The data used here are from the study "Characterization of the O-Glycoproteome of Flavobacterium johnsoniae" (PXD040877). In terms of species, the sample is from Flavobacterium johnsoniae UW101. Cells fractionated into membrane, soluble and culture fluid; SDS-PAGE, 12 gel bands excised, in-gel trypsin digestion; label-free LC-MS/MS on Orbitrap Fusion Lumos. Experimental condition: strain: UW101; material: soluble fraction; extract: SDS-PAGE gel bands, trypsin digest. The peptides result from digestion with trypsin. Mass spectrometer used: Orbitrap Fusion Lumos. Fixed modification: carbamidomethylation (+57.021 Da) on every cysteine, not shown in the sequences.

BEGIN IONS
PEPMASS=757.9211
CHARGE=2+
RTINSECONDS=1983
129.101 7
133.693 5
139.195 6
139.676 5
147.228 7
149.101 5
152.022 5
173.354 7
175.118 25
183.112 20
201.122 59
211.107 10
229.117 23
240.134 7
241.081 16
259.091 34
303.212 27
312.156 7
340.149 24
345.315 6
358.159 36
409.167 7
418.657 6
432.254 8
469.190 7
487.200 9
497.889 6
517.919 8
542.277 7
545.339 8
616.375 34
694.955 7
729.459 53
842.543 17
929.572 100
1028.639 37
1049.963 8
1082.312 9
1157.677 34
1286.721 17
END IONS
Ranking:
  EVEEVSILALEKR | secure
Mods: none | Elemental formula: C66H115N17O23 | Theoretical neutral mass: 1513.8352 Da | Mass error: -5.0 ppm | Taxon: Flavobacterium johnsoniae | Residues whose order the peaks leave open: E1-V2
Explained peaks: y1 175.12, y2 303.21, y3 432.25, y4 545.34, y5 616.38, y6 729.46, y7 842.54, y8 929.57, y9 1028.64, y10 1157.68, y11 1286.72, b2 229.12, b3 358.16, b4 487.20, b2-H2O 211.11, b3-H2O 340.15, b4-H2O 469.19, a2 201.12, internal EE-H2O 241.08, internal EE 259.09